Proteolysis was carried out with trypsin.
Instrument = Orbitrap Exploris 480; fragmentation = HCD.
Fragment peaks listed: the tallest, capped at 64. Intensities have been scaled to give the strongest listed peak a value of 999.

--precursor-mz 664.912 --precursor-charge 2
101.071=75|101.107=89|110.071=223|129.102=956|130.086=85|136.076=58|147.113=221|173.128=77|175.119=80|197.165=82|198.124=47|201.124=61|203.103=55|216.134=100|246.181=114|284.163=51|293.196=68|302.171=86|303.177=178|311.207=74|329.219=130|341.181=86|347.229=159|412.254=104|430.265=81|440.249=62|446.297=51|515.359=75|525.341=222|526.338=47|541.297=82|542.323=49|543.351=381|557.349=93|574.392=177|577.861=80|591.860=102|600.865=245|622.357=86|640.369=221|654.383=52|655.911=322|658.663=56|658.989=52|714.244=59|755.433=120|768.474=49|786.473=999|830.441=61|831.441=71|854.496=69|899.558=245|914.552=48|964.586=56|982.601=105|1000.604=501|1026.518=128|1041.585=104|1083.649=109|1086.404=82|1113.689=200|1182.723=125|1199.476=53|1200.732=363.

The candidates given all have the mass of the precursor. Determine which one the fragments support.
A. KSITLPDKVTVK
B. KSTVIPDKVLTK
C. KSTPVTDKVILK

KSITLPDKVTVK, labeled A.

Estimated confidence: 99%
Explained peaks:
101.107	a1
129.102	y1-H2O
130.086	y1-NH3
147.113	y1
173.128	internal SI-CO
198.124	b2-H2O
201.124	internal SI
216.134	b2
246.181	y2
284.163	internal SIT-H2O
302.171	internal SIT
311.207	b3-H2O
329.219	b3
341.181	internal PDK
347.229	y3
412.254	b4-H2O
430.265	b4
440.249	internal PDKV
446.297	y4
515.359	a5
525.341	b5-H2O
541.297	internal PDKVT
542.323	b10++
543.351	b5
557.349	y10++
574.392	y5
591.860	b11++
600.865	y11++
640.369	internal PDKVTV
655.911	parent-H2O++
755.433	b7
786.473	y7
899.558	y8
964.586	b9-H2O
982.601	b9
1000.604	y9
1083.649	b10
1113.689	y10
1200.732	y11